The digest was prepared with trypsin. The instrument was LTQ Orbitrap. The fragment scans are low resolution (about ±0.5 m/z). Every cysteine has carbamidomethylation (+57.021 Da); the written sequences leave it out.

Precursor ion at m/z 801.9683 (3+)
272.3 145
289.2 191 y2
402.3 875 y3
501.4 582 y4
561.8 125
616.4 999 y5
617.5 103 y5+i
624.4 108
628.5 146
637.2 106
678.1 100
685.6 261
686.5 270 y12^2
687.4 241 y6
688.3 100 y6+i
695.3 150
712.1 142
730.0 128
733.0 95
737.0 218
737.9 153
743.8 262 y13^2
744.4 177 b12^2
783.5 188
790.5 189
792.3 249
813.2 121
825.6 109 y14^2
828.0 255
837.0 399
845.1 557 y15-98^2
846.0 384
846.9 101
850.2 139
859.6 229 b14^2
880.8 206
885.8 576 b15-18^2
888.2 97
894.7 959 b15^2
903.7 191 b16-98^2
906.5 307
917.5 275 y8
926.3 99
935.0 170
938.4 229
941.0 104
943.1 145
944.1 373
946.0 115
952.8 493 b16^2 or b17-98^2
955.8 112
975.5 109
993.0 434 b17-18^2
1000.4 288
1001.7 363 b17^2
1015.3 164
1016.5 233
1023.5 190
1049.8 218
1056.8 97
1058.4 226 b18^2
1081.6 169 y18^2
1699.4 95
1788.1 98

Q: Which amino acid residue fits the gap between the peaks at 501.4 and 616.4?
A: The two peaks differ by 115.0; this matches aspartate (D), residue mass 115.0.

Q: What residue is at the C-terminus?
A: Residue: arginine (R).

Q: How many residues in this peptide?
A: The peptide has 20 residues.

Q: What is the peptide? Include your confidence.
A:
1. ELDMEHYDDS(+79.97)GDDDADVINR (confident, 98%)